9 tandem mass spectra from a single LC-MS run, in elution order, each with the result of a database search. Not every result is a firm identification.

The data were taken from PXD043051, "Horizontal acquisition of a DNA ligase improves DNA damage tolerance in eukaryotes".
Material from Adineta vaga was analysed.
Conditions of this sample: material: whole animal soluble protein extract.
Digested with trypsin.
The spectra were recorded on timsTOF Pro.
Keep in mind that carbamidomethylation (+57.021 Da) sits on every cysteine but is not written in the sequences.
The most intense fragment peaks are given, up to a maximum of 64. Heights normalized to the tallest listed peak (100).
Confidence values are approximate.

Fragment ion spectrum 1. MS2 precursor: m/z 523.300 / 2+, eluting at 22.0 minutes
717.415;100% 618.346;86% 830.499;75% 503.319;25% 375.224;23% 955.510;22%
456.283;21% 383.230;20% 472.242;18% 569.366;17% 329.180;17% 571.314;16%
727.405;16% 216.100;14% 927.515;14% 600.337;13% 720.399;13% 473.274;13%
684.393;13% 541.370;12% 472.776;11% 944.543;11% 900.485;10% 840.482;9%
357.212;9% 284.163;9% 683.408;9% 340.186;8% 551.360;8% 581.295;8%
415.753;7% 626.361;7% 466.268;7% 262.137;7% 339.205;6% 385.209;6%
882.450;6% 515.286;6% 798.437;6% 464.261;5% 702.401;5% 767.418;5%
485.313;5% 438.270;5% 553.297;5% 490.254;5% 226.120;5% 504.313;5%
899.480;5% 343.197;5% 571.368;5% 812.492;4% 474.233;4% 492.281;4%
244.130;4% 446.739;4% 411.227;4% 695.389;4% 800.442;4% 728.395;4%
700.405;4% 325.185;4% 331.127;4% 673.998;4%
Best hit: TNLVDKLDK (high)
Modified residues: none
Matched intensity: 62%
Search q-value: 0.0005
Peak labels: [(216.100, "b2"), (244.130, "y2-H2O"), (262.137, "y2"), (329.180, "b3"), (343.197, "VDK internal"), (357.212, "y3-H2O"), (375.224, "y3"), (411.227, "b4-NH3"), (415.753, "y7^2+"), (456.283, "LVDK internal"), (464.261, "y8-NH3^2+"), (472.242, "DKLD internal"), (472.776, "y8^2+"), (473.274, "y8^2+ isotope"), (485.313, "y4-H2O"), (503.319, "y4"), (600.337, "y5-H2O"), (618.346, "y5"), (717.415, "y6"), (812.492, "y7-H2O"), (830.499, "y7"), (882.450, "b8-NH3"), (899.480, "b8"), (927.515, "y8-NH3"), (944.543, "y8")]

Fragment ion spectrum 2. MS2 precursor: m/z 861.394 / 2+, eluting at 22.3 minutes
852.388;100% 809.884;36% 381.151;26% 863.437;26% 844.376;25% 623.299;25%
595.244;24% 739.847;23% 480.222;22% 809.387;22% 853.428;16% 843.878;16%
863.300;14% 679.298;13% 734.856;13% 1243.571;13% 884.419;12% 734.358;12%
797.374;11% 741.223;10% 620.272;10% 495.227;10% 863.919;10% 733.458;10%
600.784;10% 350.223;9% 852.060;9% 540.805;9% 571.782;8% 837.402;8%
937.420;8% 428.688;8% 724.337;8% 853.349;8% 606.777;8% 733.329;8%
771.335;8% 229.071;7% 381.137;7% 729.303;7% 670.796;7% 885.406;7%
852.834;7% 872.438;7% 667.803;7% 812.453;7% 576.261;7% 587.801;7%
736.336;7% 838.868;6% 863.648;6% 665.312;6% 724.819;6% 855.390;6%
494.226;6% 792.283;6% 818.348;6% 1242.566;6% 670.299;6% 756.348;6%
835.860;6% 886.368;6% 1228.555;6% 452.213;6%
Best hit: ENHVDKDVYQEMSK (high)
Modified residues: none
Matched intensity: 33%
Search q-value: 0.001
Peak labels: [(381.151, "b3"), (480.222, "b4"), (494.226, "y4"), (595.244, "b5"), (670.299, "b11-H2O^2+"), (670.796, "b11-NH3^2+"), (679.298, "b11^2+"), (739.847, "y12^2+"), (852.388, "parent-H2O^2+"), (884.419, "y7"), (937.420, "b8"), (1228.555, "b10"), (1242.566, "y10")]

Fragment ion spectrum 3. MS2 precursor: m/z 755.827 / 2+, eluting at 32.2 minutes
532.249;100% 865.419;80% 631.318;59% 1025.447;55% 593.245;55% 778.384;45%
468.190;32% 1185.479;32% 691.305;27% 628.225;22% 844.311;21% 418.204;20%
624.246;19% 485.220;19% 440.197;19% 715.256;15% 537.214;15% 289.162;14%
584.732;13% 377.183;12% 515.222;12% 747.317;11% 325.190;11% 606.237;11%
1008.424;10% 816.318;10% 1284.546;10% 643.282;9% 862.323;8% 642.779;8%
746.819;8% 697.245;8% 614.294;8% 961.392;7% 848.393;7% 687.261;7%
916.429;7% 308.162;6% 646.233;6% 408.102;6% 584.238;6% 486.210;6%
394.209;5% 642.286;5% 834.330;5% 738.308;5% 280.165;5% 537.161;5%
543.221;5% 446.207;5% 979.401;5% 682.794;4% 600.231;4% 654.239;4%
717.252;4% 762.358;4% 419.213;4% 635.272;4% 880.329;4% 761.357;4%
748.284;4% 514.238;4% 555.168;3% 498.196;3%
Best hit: EPVCCSFVNENR (high)
Modified residues: only the fixed ones
Matched intensity: 75%
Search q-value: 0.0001
Peak labels: [(289.162, "y2"), (308.162, "b3-H2O"), (408.102, "CCS internal"), (418.204, "y3"), (468.190, "b4-H2O"), (514.238, "y4-H2O"), (515.222, "y4-NH3"), (532.249, "y4"), (555.168, "CCSF internal"), (584.238, "y9-H2O^2+"), (584.732, "y9-NH3^2+"), (593.245, "y9^2+"), (614.294, "y5-NH3"), (628.225, "b5-H2O"), (631.318, "y5"), (642.779, "y10^2+"), (643.282, "y10^2+ isotope"), (646.233, "b5"), (682.794, "y11-NH3^2+"), (691.305, "y11^2+"), (715.256, "b6-H2O"), (746.819, "parent-H2O^2+"), (747.317, "parent-NH3^2+"), (761.357, "y6-NH3"), (778.384, "y6"), (848.393, "y7-NH3"), (862.323, "b7-H2O"), (865.419, "y7"), (880.329, "b7"), (961.392, "b8-H2O"), (979.401, "b8"), (1008.424, "y8-NH3"), (1025.447, "y8"), (1185.479, "y9"), (1284.546, "y10")]

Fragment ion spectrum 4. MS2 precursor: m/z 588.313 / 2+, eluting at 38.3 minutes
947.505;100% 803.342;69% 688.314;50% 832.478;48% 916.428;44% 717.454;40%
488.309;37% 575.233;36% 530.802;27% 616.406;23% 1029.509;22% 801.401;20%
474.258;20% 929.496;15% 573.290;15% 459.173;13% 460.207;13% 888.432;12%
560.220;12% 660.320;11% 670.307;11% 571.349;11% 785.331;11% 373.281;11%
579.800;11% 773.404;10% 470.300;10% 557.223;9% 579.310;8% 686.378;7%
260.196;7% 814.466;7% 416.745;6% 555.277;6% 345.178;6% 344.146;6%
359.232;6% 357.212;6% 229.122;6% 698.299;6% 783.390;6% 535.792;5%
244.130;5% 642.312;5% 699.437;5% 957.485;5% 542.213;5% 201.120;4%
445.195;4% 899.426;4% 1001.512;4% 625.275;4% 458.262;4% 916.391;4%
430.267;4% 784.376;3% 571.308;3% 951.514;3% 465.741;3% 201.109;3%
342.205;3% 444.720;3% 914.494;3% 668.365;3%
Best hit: DLDDTKDILK (high)
Modified residues: none
Matched intensity: 80%
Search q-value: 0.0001
Peak labels: [(201.120, "a2"), (229.122, "b2"), (244.130, "KD internal"), (260.196, "y2"), (342.205, "DIL internal"), (344.146, "b3"), (345.178, "DTK internal"), (357.212, "KDI internal"), (359.232, "y6^2+"), (373.281, "y3"), (416.745, "y7^2+"), (445.195, "LDDT internal"), (458.262, "TKDI internal"), (459.173, "b4"), (460.207, "DDTK internal"), (465.741, "y8-NH3^2+"), (470.300, "y4-H2O"), (474.258, "y8^2+"), (488.309, "y4"), (530.802, "y9^2+"), (542.213, "b5-H2O"), (560.220, "b5"), (579.310, "parent-H2O^2+"), (579.800, "parent-NH3^2+"), (616.406, "y5"), (660.320, "a6"), (670.307, "b6-H2O"), (688.314, "b6"), (699.437, "y6-H2O"), (717.454, "y6"), (785.331, "b7-H2O"), (803.342, "b7"), (814.466, "y7-H2O"), (832.478, "y7"), (888.432, "a8"), (916.428, "b8"), (929.496, "y8-H2O"), (947.505, "y8"), (1001.512, "a9"), (1029.509, "b9")]

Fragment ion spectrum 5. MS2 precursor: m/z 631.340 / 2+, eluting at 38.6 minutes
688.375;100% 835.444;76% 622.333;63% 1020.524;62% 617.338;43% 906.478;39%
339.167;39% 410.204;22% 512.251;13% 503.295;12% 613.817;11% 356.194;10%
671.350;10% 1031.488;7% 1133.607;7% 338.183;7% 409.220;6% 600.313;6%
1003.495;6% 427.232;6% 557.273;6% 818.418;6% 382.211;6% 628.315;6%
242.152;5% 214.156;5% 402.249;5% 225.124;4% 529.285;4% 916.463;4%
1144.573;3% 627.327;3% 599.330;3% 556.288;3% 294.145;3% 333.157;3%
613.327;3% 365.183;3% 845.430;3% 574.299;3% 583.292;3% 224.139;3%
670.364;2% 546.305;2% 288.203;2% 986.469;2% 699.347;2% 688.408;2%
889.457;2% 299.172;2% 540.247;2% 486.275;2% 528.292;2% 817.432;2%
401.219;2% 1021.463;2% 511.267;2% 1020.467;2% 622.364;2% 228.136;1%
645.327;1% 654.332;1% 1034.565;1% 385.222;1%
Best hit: QLNAFANTNIR (low) / QLNAFANTNLR (low)
I/L variants: identical fragment masses.
Peak labels (top candidate): [(214.156, "a2"), (224.139, "b2-H2O"), (225.124, "b2-NH3"), (228.136, "LN internal"), (242.152, "b2"), (288.203, "y2"), (299.172, "LNA internal"), (333.157, "NAF internal"), (338.183, "b3-H2O"), (339.167, "b3-NH3"), (356.194, "b3"), (385.222, "y3-NH3"), (402.249, "y3"), (409.220, "b4-H2O"), (410.204, "b4-NH3"), (427.232, "b4"), (503.295, "y4"), (546.305, "a5"), (556.288, "b5-H2O"), (557.273, "b5-NH3"), (574.299, "b5"), (599.330, "y5-H2O"), (600.313, "y5-NH3"), (617.338, "y5"), (622.333, "parent-H2O^2+"), (627.327, "b6-H2O"), (628.315, "b6-NH3"), (670.364, "y6-H2O"), (671.350, "y6-NH3"), (688.375, "y6"), (817.432, "y7-H2O"), (818.418, "y7-NH3"), (835.444, "y7"), (889.457, "y8-NH3"), (906.478, "y8"), (1003.495, "y9-NH3"), (1020.524, "y9"), (1133.607, "y10")]

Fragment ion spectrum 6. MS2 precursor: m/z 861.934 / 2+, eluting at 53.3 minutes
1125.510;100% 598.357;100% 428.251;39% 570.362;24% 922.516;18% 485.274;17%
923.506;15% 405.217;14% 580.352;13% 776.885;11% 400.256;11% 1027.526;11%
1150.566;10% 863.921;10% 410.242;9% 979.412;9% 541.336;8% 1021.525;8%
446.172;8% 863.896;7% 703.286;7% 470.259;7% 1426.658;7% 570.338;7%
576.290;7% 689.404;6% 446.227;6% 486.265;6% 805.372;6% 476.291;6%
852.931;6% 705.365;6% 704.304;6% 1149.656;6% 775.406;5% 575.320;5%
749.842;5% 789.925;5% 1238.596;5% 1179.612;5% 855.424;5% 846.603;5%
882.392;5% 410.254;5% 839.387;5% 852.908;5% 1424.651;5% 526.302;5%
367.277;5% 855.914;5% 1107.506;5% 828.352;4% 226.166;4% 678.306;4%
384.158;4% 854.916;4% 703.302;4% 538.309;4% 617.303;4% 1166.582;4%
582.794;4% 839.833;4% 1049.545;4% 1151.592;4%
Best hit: GLKEGIPPLDDYYDK (fairly high)
Modified residues: none
Matched intensity: 52%
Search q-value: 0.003
Peak labels: [(400.256, "a4"), (410.242, "b4-H2O"), (428.251, "b4"), (485.274, "b5"), (570.362, "a6"), (580.352, "b6-H2O"), (598.357, "b6"), (703.286, "y5"), (776.885, "y13^2+"), (852.931, "parent-H2O^2+"), (1107.506, "y9-H2O"), (1125.510, "y9"), (1238.596, "y10"), (1424.651, "y12")]

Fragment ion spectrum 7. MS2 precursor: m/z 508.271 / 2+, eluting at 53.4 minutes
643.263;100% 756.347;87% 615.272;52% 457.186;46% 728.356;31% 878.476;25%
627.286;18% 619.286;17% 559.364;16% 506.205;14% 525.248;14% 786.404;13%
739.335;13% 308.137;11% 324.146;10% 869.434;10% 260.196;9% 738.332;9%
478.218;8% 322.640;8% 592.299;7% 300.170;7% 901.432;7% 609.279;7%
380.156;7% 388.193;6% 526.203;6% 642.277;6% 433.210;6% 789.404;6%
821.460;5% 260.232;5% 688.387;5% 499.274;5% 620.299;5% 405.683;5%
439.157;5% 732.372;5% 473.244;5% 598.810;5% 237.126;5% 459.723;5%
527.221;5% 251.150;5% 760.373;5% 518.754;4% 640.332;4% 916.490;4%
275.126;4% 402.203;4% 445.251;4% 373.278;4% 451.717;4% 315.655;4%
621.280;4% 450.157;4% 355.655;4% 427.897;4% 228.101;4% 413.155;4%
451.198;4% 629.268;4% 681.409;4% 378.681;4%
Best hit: HGFDWLIK (high)
Modified residues: none
Matched intensity: 60%
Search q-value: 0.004
Peak labels: [(260.196, "y2"), (300.170, "WL internal"), (324.146, "b3-H2O"), (373.278, "y3"), (378.681, "b6^2+"), (457.186, "b4"), (499.274, "parent-H2O^2+"), (506.205, "GFDW internal"), (559.364, "y4"), (615.272, "a5"), (643.263, "b5"), (728.356, "a6"), (738.332, "b6-H2O"), (756.347, "b6"), (821.460, "y6"), (869.434, "b7"), (878.476, "y7")]

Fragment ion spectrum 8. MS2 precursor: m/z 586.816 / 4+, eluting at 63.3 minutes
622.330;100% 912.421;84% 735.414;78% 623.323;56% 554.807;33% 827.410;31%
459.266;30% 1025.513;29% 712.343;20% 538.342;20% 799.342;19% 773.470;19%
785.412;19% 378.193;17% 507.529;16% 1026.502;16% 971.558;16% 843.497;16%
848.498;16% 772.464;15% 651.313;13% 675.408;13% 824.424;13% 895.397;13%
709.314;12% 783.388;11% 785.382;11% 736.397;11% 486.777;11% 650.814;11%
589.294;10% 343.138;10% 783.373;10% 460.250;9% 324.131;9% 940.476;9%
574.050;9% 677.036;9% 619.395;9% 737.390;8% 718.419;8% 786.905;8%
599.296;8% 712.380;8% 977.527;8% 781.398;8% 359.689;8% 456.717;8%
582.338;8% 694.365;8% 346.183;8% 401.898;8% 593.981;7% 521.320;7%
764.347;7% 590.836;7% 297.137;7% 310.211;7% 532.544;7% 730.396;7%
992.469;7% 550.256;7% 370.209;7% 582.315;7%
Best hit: AFVHQYYTLLHQAPHLLHR (fairly high)
Modified residues: none
Matched intensity: 17%
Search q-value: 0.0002
Peak labels: [(370.209, "y9^3+"), (507.529, "y16^4+"), (521.320, "y4-NH3"), (538.342, "y4"), (554.807, "y9^2+"), (582.315, "parent-H2O^4+"), (675.408, "y5"), (718.419, "y12^2+"), (772.464, "y6"), (786.905, "b13^2+"), (843.497, "y7"), (971.558, "y8"), (992.469, "b8-H2O")]
Looks chimeric with: LAEHFQADLIYNGLR [z=3] - y4 459.266, y5 622.330, y6 735.414, y7 848.498, b8 912.421, b9 1025.513

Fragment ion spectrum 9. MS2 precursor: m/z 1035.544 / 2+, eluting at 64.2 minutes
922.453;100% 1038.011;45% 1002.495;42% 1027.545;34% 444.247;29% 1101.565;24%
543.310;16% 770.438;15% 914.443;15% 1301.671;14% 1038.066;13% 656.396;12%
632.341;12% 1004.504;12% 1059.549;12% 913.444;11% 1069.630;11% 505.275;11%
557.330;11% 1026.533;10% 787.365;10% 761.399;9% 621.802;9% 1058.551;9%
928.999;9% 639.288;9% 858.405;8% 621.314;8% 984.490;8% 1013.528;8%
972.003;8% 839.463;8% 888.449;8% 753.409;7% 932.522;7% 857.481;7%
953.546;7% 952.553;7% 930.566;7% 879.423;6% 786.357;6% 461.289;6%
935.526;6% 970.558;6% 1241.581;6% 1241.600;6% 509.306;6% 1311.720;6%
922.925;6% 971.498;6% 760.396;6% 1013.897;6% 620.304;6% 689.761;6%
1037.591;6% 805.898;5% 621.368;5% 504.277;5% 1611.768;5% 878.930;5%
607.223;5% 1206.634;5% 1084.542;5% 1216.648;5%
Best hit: IIPHGEFAFPIIDDSDRK (fairly high)
Modified residues: none
Matched intensity: 23%
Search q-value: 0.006
Peak labels: [(461.289, "b4"), (505.275, "y4"), (620.304, "y5"), (639.288, "PHGEFA internal"), (913.444, "y16-H2O^2+"), (922.453, "y16^2+"), (1026.533, "parent-H2O^2+"), (1058.551, "y9"), (1059.549, "y9 isotope")]
Looks chimeric with: ITTQIVNSLVNQQQDTLR [z=2] - b4 444.247, y4 504.277, b5 557.330, y5 632.341, b6 656.396, y6 760.396, b7 770.438, b8 857.481, b9 970.558, y8 1002.495, b10 1069.630, y9 1101.565